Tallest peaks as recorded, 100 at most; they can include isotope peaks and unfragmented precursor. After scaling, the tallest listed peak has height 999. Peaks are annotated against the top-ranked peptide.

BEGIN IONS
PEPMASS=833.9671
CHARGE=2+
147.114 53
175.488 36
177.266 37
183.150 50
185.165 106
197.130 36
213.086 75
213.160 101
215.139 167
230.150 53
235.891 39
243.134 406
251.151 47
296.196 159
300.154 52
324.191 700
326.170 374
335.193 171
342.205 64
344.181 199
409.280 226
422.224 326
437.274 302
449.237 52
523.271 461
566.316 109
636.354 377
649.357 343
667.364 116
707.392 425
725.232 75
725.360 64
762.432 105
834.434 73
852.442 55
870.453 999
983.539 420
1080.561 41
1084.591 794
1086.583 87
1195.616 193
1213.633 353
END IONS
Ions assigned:
147.11 y1
185.17 internal-LV-CO
197.13 internal-TL-H2O
213.16 internal-LV
215.14 internal-TL
230.15 y2-H2O
243.13 internal-LE
324.19 b3-NH3
326.17 internal-LET-H2O
335.19 y3
342.21 internal-VLE
344.18 internal-LET
422.22 y4
437.27 b4-NH3
449.24 internal-TLYA
523.27 y5
566.32 b5-NH3
636.35 y6
667.36 b6-NH3
707.39 y7
852.44 y8-H2O
870.45 y8
983.54 y9
1084.59 y10
1195.62 y11-H2O
1213.63 y11
Proposed peptides:
- QLVLETLYALTSSTK | very high
Modified residues: none
Chemical formula: C75H127N17O25
Calculated monoisotopic mass: 1665.9189 Da
Intensity explained: 83%
Bonds covered: 10 of 14
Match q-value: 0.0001
Source protein: DnaJ homolog subfamily C member 13 (DNAJC13, O75165)
Location: 1831-1845

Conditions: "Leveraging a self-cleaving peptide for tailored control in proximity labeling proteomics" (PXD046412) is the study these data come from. The analysed material came from Homo sapiens. The sample: material: cells; extract: streptavidin pull-down of biotinylated proteins. The sample was digested using trypsin. The instrument was Q Exactive HF. Fragment peaks have been charge-reduced to 1+ wherever their charge could be determined.